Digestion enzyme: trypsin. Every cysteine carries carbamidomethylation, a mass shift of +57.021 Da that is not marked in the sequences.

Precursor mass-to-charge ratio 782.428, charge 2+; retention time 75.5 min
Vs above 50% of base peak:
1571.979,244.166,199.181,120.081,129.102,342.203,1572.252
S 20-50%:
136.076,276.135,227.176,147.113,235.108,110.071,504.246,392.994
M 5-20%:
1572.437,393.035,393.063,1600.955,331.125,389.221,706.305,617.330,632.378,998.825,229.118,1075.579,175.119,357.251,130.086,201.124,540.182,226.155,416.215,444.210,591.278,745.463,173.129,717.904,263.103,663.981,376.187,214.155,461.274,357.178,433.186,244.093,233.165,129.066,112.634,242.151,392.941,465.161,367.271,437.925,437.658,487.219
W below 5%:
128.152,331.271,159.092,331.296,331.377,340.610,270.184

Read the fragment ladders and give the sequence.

The precursor is at m/z 782.428, its charge is 2+, and its neutral mass is 1562.841 Da.

From the C-terminus, the y series, with water plus one proton (19.018) as its origin:
y1 147.113: +128.095 = K
y2 244.166: +97.053 = P
y3 357.251: +113.085 = L/I
y5 632.378: +275.127 = a gap that could be F + Q, or K + M(+15.99)
y6 745.463: +113.085 = L/I
y ion 1075.579: +330.116 = an unread stretch
Delta mass, final y ion to intact peptide (MH+): 488.27 = an unread stretch

For the b series, read from the N-terminus and start from a proton (1.007):
b2 227.176: +226.169 = a gap consistent with L/I + L/I
b3 342.203: +115.027 = D

Between the cleavages of b 342.203 and y 1075.579, by the precursor mass: 147.07 = F

These singly charged ions give only part of the sequence: {226.169}DF{330.116}L{275.127}LPK. Read L as L or I.

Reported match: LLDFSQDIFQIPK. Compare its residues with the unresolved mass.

LL weighs 226.168, for the gap of 226.169.
SQD weighs 330.118, for the gap of 330.116.
FQ weighs 275.127, for the gap of 275.127.
Peptide mass: 1562.834 Da (calculated).

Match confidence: almost certain
Ions assigned:
244.166 y2
199.181 a2
120.081 immonium F
129.102 y1-H2O
342.203 b3
227.176 b2
147.113 y1
504.246 internal QDIF
331.125 internal SQD
389.221 internal IFQ
632.378 y5
1075.579 y9
357.251 y3
130.086 y1-NH3
226.155 y2-H2O
444.210 internal SQDI
745.463 y6
376.187 internal LDF
357.178 internal QDI